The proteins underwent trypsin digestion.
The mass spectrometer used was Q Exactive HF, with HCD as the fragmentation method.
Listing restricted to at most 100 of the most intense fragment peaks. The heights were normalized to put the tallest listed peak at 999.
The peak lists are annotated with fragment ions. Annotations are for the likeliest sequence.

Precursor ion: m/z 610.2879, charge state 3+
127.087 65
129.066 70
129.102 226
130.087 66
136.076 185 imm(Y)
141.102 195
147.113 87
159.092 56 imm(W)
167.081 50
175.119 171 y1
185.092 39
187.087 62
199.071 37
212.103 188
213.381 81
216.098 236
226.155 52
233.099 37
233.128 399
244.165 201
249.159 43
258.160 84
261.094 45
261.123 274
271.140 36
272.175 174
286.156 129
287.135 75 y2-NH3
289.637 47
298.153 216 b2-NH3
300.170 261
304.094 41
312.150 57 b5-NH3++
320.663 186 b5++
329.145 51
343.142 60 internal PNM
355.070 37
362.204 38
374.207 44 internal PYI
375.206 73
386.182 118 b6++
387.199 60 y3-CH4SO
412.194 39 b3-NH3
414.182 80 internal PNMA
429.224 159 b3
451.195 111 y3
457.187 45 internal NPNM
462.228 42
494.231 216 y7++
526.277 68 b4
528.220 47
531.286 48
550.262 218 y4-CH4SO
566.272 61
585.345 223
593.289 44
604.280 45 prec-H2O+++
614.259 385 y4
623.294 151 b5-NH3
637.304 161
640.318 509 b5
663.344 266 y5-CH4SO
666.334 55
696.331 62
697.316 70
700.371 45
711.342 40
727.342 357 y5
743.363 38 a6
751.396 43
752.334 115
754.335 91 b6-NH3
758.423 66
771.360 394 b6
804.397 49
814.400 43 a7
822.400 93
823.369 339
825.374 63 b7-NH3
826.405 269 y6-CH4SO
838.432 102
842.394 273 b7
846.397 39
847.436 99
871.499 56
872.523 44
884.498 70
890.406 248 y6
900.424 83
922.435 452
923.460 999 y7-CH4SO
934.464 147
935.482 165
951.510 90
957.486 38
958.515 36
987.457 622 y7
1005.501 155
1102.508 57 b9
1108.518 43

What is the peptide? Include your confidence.
KWNPNMAPYIYM[Oxidation]ER, very high

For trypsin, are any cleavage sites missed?
1, after K1.

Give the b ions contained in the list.
b3, b4, b5, b6, b7 and b9.

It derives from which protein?
Small ribosomal subunit protein uS2 (rpsB, A0A1H4MRI2, Maribacter dokdonensis), residues 22 to 35 (not unique: other genes encoding it, 1).